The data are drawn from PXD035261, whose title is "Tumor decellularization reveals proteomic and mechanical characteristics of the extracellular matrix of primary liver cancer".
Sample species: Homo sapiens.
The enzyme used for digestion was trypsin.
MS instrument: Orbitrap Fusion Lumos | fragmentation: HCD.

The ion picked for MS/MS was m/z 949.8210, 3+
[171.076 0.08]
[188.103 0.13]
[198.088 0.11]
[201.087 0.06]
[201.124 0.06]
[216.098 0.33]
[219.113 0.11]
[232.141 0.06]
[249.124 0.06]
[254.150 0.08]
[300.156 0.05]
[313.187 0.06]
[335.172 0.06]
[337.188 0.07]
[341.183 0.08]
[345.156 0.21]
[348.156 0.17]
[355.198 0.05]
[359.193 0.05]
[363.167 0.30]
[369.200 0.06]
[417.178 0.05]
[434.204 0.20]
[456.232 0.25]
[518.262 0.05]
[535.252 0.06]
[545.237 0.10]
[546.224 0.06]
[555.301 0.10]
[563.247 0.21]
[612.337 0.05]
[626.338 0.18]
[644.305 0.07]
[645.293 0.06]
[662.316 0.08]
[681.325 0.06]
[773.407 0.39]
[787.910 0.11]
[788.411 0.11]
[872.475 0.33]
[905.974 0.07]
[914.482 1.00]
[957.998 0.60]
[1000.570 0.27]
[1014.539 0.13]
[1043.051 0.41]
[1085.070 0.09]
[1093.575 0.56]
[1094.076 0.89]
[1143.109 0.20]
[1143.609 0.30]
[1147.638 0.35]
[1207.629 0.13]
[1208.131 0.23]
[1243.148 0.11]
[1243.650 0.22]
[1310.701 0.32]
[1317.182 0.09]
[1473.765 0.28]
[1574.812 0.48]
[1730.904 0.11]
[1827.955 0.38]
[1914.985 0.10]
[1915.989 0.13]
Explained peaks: 232.141 y2+ +GR, 369.200 y3+ +H, 456.232 y4+ +S, 555.301 y5+ +V, 626.338 y6+ +A, 773.407 y7+ +F, 872.475 y8+ +V, 1000.570 y9+ +K, 1147.638 y10+ +F, 1310.701 y11+ +Y, 1473.765 y12+ +Y, 1574.812 y13+ +T, 787.910 y13++, 1730.904 y15+ +GV, 1827.955 y16+ +P, 914.482 y16++, 1914.985 y17+ +S, 957.998 y17++, 1014.539 y18++ +L, 1043.051 y19++ +G, 1093.575 y20++ +T, 1143.109 y21++ +V, 1207.629 y22++ +E, 1243.148 y23++ +A, 216.098 b2+ +NT, 363.167 b3+ +F, 434.204 b4+ +A, 563.247 b5+ +E, 662.316 b6+ +V, 905.974 y16-NH3++, 1085.070 y20-NH3++, 198.088 b2-H2O+, 345.156 b3-H2O+, 417.178 b4-NH3+, 545.237 b5-H2O+, 546.224 b5-NH3+, 644.305 b6-H2O+, 645.293 b6-NH3+, 188.103 a2+, 335.172 a3+, 535.252 a5+, 201.087 AE internal, 201.124 VT internal, 219.113 FA internal, 249.124 TF internal, 254.150 PGV internal, 300.156 AEV internal, 341.183 SPGV internal, 348.156 FAE internal, 355.198 GLSP internal, 359.193 TGLS internal, 518.262 PGVTY internal, 681.325 PGVTYY internal, 788.411 y13++ isotope, 1094.076 y20++ isotope, 1143.609 y21++ isotope, 1208.131 y22++ isotope, 1243.650 y23++ isotope, 1915.989 y17+ isotope
Rank 1: NTFAEVTGLSPGVTYYFKVFAVSHGR [99%]
Mods: none
Precursor mass error: +0.7 ppm
Intensity explained: 97%
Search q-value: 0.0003
Protein match: Fibronectin (FN1, P02751)
Protein positions: 959-984
Organism: Homo sapiens
Precursor neutral mass: 2846.441 Da
Order taken from the database: N1-T2, G12-V13, G25-R26